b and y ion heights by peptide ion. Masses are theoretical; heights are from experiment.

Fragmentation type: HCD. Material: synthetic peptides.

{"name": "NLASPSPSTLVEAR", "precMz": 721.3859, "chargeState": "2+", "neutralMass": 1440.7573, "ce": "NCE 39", "mzs": [175.119,228.134,246.156,299.171,375.199,386.203,436.745,474.267,528.788,587.351,664.364,688.399,775.431,872.484,959.516,1056.568,1143.600,1196.616,1214.638], "intensities": [0.210,1.000,0.400,0.444,0.085,0.044,0.093,0.097,0.008,0.090,0.009,0.101,0.118,0.414,0.169,0.809,0.345,0.037,0.267], "ion": ["y1","b2","y2","b3","y3","b4","y8(2+)","y4","y10(2+)","y5","y13(2+)","y6","y7","y8","y9","y10","y11","b12","y12"]}

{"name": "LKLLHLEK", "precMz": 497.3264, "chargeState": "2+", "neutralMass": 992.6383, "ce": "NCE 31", "mzs": [147.113,242.186,276.155,303.210,355.270,376.737,389.239,424.274,440.784,468.354,526.298,605.413,639.382,718.497,752.466,847.540,880.561], "intensities": [0.120,0.205,0.072,0.003,0.114,0.015,0.138,0.015,0.344,0.019,0.269,0.093,0.325,0.038,1.000,0.063,0.143], "ion": ["y1","b2","y2","b5(2+)","b3","y6(2+)","y3","b7(2+)","y7(2+)","b4","y4","b5","y5","b6","y6","b7","y7"]}

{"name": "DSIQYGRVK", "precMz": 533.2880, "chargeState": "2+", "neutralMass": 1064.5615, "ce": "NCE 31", "mzs": [147.113,203.066,246.181,316.150,375.716,410.701,432.259,444.209,459.304,475.775,607.272,622.367,750.426,820.395,863.510,919.463], "intensities": [0.121,0.139,0.018,0.106,0.098,0.013,0.210,0.069,0.430,0.095,0.012,1.000,0.920,0.064,0.125,0.080], "ion": ["y1","b2","y2","b3","y6(2+)","b7(2+)","y7(2+)","b4","y4","y8(2+)","b5","y5","y6","b7","y7","b8"]}

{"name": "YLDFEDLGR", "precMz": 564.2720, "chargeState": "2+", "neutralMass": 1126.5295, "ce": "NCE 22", "mzs": [175.119,232.140,277.155,345.224,368.685,392.182,426.198,460.251,482.740,539.250,589.294,668.293,736.362,783.320,851.389,896.404,953.425,964.473], "intensities": [0.008,0.036,0.423,0.038,0.003,0.178,0.010,0.081,0.031,0.025,0.142,0.022,0.196,0.014,1.000,0.008,0.001,0.084], "ion": ["y1","y2","b2","y3","y6(2+)","b3","y7(2+)","y4","y8(2+)","b4","y5","b5","y6","b6","y7","b7","b8","y8"]}

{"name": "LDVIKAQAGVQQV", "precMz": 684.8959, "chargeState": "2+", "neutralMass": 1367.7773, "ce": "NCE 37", "mzs": [118.086,229.118,246.145,328.187,374.203,384.734,420.253,441.271,448.764,473.272,498.298,601.330,640.403,768.461,839.499,896.520,928.521,995.588,1041.605,1123.647,1255.700], "intensities": [0.087,1.000,0.191,0.660,0.042,0.004,0.006,0.135,0.016,0.006,0.006,0.011,0.135,0.068,0.032,0.122,0.038,0.062,0.017,0.022,0.004], "ion": ["y1","b2","y2","b3","y3","b7(2+)","b8(2+)","b4","b9(2+)","y4","b10(2+)","y6","b6","b7","b8","b9","y9","b10","y10","b11","y12"]}